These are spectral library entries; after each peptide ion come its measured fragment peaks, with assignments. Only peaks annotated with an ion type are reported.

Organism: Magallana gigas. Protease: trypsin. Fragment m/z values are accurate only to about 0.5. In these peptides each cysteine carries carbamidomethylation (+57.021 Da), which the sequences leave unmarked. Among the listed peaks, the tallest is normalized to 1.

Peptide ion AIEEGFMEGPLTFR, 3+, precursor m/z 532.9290
```text
m/z=185.2, I=0.107 [b2]
m/z=317.3, I=0.787 [y5++]
m/z=322.3, I=0.229 [y2]
m/z=345.9, I=0.667 [y6++]
m/z=423.3, I=0.479 [y3]
m/z=445.4, I=0.144 [b8-H2O++]
m/z=454.4, I=0.355 [b8++]
m/z=475.9, I=0.940 [y8++]
m/z=482.8, I=0.629 [b9++]
m/z=500.4, I=0.121 [b5]
m/z=518.3, I=0.158 [y4-H2O]
m/z=578.0, I=0.149 [y10++]
m/z=587.9, I=0.160 [b11++]
m/z=629.4, I=0.178 [b6-H2O or b12-H2O++]
m/z=633.4, I=1.000 [y5]
m/z=634.4, I=0.370 [y5 M+1]
m/z=638.4, I=0.284 [b12++]
m/z=647.3, I=0.804 [b6]
m/z=648.3, I=0.250 [b6 M+1]
m/z=690.4, I=0.551 [y6]
m/z=691.4, I=0.192 [y6 M+1]
m/z=707.0, I=0.912 [y12++]
m/z=778.3, I=0.239 [b7]
m/z=819.4, I=0.178 [y7]
m/z=907.3, I=0.352 [b8]
m/z=908.3, I=0.155 [b8 M+1]
m/z=964.4, I=0.321 [b9]
m/z=965.4, I=0.164 [b9 M+1]
```
Chance of being right: 99%

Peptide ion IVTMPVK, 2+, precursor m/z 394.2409
```text
m/z=185.2, I=0.243 [a2]
m/z=213.2, I=0.267 [b2]
m/z=314.3, I=0.011 [b3]
m/z=385.4, I=0.393 [prec-H2O++]
m/z=575.3, I=1.000 [y5]
m/z=576.3, I=0.207 [y5 M+1]
m/z=674.4, I=0.021 [y6]
```
Chance of being right: 95%

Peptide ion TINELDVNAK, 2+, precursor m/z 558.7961
```text
m/z=187.1, I=0.220 [a2]
m/z=215.1, I=0.172 [b2]
m/z=329.2, I=0.046 [b3]
m/z=332.2, I=0.044 [y3]
m/z=430.3, I=0.032 [a4]
m/z=431.3, I=0.040 [y4]
m/z=440.3, I=0.027 [b4-H2O]
m/z=441.3, I=0.032 [b4-NH3]
m/z=451.9, I=0.303 [y8++]
m/z=458.2, I=0.094 [b4]
m/z=546.3, I=0.189 [y5]
m/z=547.2, I=0.070 [y5 M+1]
m/z=550.0, I=0.405 [prec-H2O++]
m/z=571.3, I=0.024 [b5]
m/z=659.3, I=0.202 [y6]
m/z=660.5, I=0.062 [y6 M+1]
m/z=686.3, I=0.037 [b6]
m/z=785.4, I=0.051 [b7]
m/z=788.5, I=0.091 [y7]
m/z=789.4, I=0.032 [y7 M+1]
m/z=885.5, I=0.025 [y8-NH3]
m/z=902.4, I=1.000 [y8]
m/z=903.5, I=0.391 [y8 M+1]
```
Chance of being right: 99%